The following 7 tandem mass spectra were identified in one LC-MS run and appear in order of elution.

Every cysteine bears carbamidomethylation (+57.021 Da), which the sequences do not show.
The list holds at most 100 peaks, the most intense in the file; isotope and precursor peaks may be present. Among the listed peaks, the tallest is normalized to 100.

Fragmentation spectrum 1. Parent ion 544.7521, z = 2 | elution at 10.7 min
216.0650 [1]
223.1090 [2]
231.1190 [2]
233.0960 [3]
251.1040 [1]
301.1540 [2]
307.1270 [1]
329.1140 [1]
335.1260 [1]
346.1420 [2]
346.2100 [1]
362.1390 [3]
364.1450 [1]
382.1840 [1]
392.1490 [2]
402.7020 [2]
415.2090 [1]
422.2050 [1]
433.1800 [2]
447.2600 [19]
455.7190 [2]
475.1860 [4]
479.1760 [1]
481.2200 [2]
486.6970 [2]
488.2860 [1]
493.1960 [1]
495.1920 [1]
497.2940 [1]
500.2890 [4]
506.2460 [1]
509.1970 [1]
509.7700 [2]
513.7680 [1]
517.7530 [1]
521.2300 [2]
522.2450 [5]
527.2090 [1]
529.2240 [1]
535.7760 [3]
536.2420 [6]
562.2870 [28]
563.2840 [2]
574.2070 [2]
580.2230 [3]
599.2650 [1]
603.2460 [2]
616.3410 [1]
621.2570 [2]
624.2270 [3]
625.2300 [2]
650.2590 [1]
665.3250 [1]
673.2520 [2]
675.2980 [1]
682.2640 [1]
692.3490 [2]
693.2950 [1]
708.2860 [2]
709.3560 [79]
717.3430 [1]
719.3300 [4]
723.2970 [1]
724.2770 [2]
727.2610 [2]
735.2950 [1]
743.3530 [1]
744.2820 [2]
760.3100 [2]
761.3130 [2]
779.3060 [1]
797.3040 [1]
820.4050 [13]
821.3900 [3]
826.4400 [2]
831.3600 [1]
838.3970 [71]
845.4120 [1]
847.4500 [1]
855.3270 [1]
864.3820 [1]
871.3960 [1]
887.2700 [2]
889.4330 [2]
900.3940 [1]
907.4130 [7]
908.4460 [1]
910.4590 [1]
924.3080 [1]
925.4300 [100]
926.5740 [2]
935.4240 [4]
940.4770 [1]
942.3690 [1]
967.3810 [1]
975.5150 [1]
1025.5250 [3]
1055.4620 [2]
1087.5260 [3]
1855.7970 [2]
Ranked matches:
#1 YSEFDTQAK (confidence 0.99)
Interpreted peaks: a2 at 223.1090, b2-H2O at 233.0960, b2 at 251.1040, int(TQA) at 301.1540, y3 at 346.2100, b3-H2O at 362.1390, int(EFD) at 392.1490, y4 at 447.2600, int(SEFD) at 479.1760, int(EFDT) at 493.1960, p-NH3^2+ at 536.2420, y5 at 562.2870, b5-H2O at 624.2270, b5-H2O M+1 at 625.2300, y6 at 709.3560, y7 at 838.3970, y8-H2O at 907.4130, y8 at 925.4300

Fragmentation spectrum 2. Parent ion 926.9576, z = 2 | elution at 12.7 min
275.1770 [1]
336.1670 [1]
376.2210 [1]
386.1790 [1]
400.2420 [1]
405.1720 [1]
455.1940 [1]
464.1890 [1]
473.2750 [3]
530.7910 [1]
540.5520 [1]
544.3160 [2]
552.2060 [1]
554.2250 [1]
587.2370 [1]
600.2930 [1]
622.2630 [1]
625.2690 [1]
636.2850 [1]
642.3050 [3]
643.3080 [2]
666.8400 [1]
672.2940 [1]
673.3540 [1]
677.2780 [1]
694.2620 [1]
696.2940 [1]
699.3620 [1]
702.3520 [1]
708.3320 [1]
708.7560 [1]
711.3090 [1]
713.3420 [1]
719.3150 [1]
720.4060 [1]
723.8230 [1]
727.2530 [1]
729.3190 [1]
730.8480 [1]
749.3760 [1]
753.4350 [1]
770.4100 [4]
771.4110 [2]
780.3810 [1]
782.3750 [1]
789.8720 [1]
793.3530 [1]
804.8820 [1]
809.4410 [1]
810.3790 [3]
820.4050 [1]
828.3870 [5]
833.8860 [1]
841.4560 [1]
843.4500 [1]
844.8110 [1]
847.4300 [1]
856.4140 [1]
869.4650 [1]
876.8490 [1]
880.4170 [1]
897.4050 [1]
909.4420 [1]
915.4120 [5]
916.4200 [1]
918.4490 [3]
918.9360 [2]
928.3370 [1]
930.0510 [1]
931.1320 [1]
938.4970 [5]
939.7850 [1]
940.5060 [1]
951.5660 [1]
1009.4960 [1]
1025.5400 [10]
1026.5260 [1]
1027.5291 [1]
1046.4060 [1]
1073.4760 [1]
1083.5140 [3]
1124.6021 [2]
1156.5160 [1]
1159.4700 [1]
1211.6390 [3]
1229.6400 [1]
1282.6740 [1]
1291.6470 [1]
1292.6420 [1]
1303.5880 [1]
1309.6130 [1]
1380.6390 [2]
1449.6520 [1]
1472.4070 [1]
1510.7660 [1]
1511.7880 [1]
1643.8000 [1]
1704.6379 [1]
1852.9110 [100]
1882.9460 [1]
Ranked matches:
#1 AAAEGGNASVSPAPEAPTAGK (confidence 0.90)
Interpreted peaks: y3 at 275.1770, y4 at 376.2210, y5 at 473.2750, y6 at 544.3160, b7-NH3 at 554.2250, b8-NH3 at 625.2690, y7 at 673.3540, b9-H2O at 711.3090, b9 at 729.3190, y8 at 770.4100, y8 M+1 at 771.4110, b10-H2O at 810.3790, y18^2+ at 820.4050, b10 at 828.3870, y9 at 841.4560, b11-H2O at 897.4050, b11 at 915.4120, b11 M+1 at 916.4200, p-NH3^2+ at 918.4490, y10 at 938.4970, y11 at 1025.5400, b13 at 1083.5140, y12 at 1124.6021, y13 at 1211.6390, y14 at 1282.6740, b15 at 1309.6130, b16 at 1380.6390, y17 at 1510.7660, p at 1852.9110

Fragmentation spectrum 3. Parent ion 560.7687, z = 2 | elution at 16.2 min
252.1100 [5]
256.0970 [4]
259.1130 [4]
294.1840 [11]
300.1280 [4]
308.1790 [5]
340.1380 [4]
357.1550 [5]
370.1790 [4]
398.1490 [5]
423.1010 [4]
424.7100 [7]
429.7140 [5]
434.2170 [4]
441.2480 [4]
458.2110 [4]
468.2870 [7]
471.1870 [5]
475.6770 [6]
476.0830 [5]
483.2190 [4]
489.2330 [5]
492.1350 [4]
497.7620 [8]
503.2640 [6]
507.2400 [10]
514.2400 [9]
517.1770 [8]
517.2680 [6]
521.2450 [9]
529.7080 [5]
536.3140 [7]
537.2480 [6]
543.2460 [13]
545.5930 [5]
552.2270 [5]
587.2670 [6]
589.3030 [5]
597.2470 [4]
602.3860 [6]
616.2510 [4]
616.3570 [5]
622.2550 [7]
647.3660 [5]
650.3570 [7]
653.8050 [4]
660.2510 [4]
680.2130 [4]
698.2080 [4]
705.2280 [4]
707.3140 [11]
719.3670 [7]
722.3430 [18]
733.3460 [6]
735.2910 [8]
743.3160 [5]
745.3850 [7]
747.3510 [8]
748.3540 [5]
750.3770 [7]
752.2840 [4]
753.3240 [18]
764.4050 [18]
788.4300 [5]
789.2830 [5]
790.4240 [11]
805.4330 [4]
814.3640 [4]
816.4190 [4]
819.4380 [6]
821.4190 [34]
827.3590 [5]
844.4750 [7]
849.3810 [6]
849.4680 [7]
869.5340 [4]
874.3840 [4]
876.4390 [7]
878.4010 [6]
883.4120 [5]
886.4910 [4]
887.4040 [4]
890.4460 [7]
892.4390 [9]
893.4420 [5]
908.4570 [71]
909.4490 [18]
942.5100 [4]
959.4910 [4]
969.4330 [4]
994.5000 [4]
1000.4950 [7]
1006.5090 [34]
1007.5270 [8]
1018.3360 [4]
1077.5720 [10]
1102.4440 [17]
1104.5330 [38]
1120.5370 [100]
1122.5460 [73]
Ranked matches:
#1 DPSGNNLEFK (confidence 0.99)
Interpreted peaks: y2 at 294.1840, b5 at 471.1870, y9^2+ at 503.2640, y4 at 536.3140, y5 at 650.3570, y6 at 764.4050, y7 at 821.4190, b8 at 827.3590, y8-H2O at 890.4460, y8 at 908.4570, p at 1120.5370

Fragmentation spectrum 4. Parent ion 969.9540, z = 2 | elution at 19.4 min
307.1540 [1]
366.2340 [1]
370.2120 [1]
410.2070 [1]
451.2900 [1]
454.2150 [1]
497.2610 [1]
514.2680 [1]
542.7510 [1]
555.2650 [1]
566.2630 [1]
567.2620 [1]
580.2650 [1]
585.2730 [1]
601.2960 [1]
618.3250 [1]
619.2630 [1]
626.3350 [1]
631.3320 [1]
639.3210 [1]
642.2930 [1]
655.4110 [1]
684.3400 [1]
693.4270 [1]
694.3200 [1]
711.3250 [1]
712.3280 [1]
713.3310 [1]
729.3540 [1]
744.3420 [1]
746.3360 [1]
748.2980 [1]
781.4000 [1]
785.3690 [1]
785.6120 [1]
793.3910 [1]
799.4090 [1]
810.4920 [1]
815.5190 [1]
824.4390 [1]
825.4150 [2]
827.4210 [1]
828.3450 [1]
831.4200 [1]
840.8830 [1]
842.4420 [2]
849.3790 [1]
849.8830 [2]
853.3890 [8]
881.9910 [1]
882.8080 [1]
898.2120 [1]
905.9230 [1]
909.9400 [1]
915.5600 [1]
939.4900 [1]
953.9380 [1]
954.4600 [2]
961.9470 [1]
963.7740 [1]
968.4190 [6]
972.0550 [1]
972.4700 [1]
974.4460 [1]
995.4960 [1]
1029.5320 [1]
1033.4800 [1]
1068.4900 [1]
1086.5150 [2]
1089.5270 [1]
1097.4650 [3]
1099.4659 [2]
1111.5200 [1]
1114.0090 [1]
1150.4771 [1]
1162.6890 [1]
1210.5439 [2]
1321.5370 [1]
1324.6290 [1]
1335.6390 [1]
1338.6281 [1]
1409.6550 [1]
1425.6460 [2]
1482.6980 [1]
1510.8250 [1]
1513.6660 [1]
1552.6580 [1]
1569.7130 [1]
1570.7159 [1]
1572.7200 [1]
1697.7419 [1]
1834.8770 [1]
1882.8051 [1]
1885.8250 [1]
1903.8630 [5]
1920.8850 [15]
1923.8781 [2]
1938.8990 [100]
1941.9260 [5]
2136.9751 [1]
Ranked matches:
#1 QLQGSSQIEDPNSTFCK (confidence 0.90)
Interpreted peaks: b3 at 370.2120, b4-NH3 at 410.2070, y3 at 454.2150, b5 at 514.2680, y4 at 555.2650, b6 at 601.2960, y5 at 642.2930, y12^2+ at 713.3310, b7 at 729.3540, b8-H2O at 824.4390, b8-NH3 at 825.4150, y15-NH3^2+ at 840.8830, b8 at 842.4420, y15^2+ at 849.3790, y15^2+ M+1 at 849.8830, y7 at 853.3890, y16^2+ at 905.9230, b9-NH3 at 954.4600, b10-H2O at 1068.4900, b10 at 1086.5150, y9 at 1097.4650, y10 at 1210.5439, y11 at 1338.6281, y12 at 1425.6460, y14-NH3 at 1552.6580, y14 at 1569.7130, y14 M+1 at 1570.7159, y15 at 1697.7419, p at 1938.8990

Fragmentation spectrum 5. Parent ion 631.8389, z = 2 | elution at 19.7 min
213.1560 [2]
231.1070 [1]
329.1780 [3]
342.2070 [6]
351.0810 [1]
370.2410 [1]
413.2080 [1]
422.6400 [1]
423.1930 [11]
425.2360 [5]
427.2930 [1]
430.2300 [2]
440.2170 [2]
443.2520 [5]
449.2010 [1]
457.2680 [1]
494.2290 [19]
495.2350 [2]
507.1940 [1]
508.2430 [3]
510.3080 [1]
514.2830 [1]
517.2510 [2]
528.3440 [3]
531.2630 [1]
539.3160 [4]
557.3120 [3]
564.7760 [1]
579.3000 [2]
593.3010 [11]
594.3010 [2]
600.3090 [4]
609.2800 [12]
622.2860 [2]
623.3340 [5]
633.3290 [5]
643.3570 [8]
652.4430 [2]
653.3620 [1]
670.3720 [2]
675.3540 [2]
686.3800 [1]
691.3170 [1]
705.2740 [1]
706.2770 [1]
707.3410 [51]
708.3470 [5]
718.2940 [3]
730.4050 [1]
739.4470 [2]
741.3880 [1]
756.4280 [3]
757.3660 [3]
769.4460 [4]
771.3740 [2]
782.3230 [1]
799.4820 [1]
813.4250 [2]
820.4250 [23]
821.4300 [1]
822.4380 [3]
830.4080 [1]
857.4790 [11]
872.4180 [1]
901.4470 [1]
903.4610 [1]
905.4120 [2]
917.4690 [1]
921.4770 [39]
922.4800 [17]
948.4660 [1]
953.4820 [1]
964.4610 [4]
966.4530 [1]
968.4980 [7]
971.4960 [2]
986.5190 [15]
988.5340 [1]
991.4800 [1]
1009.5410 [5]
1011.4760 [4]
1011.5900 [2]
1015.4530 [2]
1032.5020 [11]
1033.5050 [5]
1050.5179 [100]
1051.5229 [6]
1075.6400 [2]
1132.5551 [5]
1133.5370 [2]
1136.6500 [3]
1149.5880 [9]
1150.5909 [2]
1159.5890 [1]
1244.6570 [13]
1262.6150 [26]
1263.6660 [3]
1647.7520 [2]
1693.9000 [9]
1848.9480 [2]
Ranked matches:
#1 LVETLNVAM(ox)EK (confidence 0.99)
Interpreted peaks: b3 at 342.2070, y3 at 423.1930, b4-H2O at 425.2360, y4-CH4SO at 430.2300, b4 at 443.2520, y4 at 494.2290, y4 M+1 at 495.2350, y9-NH3^2+ at 517.2510, y5 at 593.3010, y5 M+1 at 594.3010, p-NH3^2+ at 623.3340, b6-NH3 at 653.3620, b6 at 670.3720, y6 at 707.3410, y6 M+1 at 708.3470, y7-CH4SO at 756.4280, b7 at 769.4460, y7 at 820.4250, y7 M+1 at 821.4300, y8-CH4SO at 857.4790, y8-H2O at 903.4610, y8 at 921.4770, y8 M+1 at 922.4800, y9-CH4SO at 986.5190, y9-H2O at 1032.5020, y9-H2O M+1 at 1033.5050, y9 at 1050.5179, y9 M+1 at 1051.5229, y10-NH3 at 1132.5551, y10 at 1149.5880, y10 M+1 at 1150.5909

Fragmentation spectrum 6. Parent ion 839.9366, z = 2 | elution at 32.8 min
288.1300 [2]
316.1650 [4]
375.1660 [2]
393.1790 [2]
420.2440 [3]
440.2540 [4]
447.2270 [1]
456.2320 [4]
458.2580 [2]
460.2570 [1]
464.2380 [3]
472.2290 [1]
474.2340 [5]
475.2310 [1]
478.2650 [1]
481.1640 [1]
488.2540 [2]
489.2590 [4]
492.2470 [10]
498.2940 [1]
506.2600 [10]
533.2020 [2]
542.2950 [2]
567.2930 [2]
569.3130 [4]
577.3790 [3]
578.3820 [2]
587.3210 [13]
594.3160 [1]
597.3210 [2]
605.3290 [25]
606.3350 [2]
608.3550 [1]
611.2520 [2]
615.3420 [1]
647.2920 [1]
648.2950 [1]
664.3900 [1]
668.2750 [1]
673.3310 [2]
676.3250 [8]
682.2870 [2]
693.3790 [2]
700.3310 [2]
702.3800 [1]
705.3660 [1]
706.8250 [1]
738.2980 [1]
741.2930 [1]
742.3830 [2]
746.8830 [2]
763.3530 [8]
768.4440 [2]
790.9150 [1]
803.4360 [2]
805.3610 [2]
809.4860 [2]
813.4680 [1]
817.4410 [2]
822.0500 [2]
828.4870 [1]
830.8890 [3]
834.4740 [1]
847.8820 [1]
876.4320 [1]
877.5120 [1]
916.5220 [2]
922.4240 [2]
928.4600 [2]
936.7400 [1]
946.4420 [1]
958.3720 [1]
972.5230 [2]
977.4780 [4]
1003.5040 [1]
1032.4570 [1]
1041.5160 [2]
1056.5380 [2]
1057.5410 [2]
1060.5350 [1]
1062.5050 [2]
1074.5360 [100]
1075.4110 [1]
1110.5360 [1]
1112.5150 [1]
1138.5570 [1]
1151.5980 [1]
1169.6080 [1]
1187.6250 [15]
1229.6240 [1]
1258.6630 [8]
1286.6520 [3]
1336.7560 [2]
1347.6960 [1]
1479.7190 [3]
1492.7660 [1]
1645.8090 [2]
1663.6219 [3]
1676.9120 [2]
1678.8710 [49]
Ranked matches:
#1 VSFSALPTLSADDVEK (confidence 0.99)
Interpreted peaks: b3-H2O at 316.1650, int(SFSA) at 393.1790, b5-H2O at 474.2340, b5 at 492.2470, b6-H2O at 587.3210, y11^2+ at 594.3160, b6 at 605.3290, b6 M+1 at 606.3350, y6 at 676.3250, b7 at 702.3800, y14^2+ at 746.8830, y7 at 763.3530, b8 at 803.4360, y8 at 876.4320, b9 at 916.5220, y9 at 977.4780, y10-H2O at 1056.5380, y10-H2O M+1 at 1057.5410, y10 at 1074.5360, y11-H2O at 1169.6080, y11 at 1187.6250, y12 at 1258.6630, b13-H2O at 1286.6520, y14 at 1492.7660, p at 1678.8710

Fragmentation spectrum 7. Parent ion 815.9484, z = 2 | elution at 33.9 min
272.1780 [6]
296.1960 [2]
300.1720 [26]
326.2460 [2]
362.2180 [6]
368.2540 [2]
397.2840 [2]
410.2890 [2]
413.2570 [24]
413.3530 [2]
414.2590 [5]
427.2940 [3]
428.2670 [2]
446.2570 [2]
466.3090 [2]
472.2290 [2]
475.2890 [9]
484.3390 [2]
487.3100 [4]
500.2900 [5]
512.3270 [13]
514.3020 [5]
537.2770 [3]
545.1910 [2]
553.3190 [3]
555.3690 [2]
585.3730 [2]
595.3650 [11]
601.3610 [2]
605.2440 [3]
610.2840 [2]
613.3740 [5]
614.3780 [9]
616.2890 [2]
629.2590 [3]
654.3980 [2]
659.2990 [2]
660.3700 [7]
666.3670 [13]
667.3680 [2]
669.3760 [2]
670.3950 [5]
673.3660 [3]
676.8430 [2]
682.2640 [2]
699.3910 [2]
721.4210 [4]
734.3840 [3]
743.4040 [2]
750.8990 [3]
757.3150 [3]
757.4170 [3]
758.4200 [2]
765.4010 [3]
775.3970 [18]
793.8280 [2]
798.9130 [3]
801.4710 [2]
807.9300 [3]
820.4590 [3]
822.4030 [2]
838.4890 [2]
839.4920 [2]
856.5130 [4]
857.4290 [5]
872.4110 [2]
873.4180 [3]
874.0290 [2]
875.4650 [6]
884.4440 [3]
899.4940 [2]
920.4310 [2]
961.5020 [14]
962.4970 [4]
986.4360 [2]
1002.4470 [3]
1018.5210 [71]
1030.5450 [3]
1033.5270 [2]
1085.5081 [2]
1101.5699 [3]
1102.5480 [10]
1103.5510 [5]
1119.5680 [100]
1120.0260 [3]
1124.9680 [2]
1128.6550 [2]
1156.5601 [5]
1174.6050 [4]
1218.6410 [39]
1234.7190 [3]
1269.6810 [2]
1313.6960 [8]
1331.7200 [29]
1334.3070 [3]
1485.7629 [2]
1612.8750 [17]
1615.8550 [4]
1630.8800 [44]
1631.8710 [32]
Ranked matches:
#1 LWLVTGSVDNALNTK (confidence 0.99)
Interpreted peaks: a2 at 272.1780, b2 at 300.1720, b3 at 413.2570, b3 M+1 at 414.2590, y4 at 475.2890, int(WLVT) at 500.2900, b4 at 512.3270, b5-H2O at 595.3650, b5 at 613.3740, y6 at 660.3700, y13^2+ at 666.3670, b6 at 670.3950, y14-NH3^2+ at 750.8990, y7 at 775.3970, b8-H2O at 838.4890, b8-H2O M+1 at 839.4920, y9 at 961.5020, y9 M+1 at 962.4970, y10 at 1018.5210, y11-NH3 at 1102.5480, y11-NH3 M+1 at 1103.5510, y11 at 1119.5680, y12 at 1218.6410, b12 at 1269.6810, y13 at 1331.7200, p at 1630.8800, p M+1 at 1631.8710

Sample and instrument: Sample origin: Phytophthora nicotianae. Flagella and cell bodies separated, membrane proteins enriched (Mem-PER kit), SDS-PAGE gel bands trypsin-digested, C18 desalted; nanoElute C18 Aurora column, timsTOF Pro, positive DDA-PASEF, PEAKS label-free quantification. Sample conditions: material: zoospore flagella membrane fraction; time: zoospore stage; medium: V8 liquid medium, then 2% water agar for 7 days, zoospores released in water; extract: membrane-enriched (Mem-PER), SDS-PAGE gel band in-gel tryptic digest. Digestion was done with trypsin. Instrument: timsTOF Pro.